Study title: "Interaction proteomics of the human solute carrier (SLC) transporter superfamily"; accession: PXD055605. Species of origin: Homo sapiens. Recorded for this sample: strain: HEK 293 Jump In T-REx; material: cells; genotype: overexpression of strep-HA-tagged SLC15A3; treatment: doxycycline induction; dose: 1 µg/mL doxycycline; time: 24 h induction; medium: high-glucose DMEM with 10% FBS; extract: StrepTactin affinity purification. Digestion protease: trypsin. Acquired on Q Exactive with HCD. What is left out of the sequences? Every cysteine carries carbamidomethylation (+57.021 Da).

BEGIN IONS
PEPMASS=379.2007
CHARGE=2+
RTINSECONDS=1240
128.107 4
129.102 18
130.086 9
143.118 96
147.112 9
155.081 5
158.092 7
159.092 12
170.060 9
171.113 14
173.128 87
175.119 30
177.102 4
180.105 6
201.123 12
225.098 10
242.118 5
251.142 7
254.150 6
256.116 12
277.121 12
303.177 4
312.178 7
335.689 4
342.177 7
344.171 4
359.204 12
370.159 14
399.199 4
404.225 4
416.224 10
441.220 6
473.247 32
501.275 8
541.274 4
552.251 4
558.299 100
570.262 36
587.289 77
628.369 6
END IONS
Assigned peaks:
175.119 y1 +R
359.204 y3 +PS
416.224 y4 +G
473.247 y5 +G
587.289 y6 +N
171.113 b2 +GI
342.177 b4 +NG
399.199 b5 +G
158.092 y1-NH3
570.262 y6-NH3
143.118 a2
155.081 int. GP
First choice: GINGGPSR [very strong]
Chemical formula: C30H52N12O11; Calculated mass: 756.3879 Da; Matched intensity: 46%; Bonds covered: 5 of 7; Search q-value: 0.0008; From protein: Ataxin-2-like protein (ATXN2L, Q8WWM7); Precursor neutral mass: 756.387 Da